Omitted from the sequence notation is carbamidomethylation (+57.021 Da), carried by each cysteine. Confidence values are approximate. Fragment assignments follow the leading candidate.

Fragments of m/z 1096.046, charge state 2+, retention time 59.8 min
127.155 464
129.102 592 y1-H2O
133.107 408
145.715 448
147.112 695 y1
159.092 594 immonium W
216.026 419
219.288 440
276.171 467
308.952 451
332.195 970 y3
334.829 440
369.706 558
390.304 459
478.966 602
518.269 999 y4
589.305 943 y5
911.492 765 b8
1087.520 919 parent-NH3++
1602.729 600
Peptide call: RQEEAALLSQEFAEAWGQK
Estimated confidence: probable
Intensity explained: 53%; Bond coverage: 5 of 18; Source protein: Angiotensin-converting enzyme (ACE, P12821); Residues: 82-100; Measured neutral mass: 2190.077 Da; Order not fixed by the main ion series: R1-L8, S9-E14, G17-Q18

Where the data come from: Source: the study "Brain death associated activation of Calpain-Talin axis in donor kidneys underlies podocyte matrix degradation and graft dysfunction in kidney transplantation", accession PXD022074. The sample was sourced from Homo sapiens. The sample: run type: fraction series; material: kidney cortex biopsy, pooled; fraction: gel slice 05. The proteins were cleaved with trypsin. Note that the instrument was Q Exactive HF.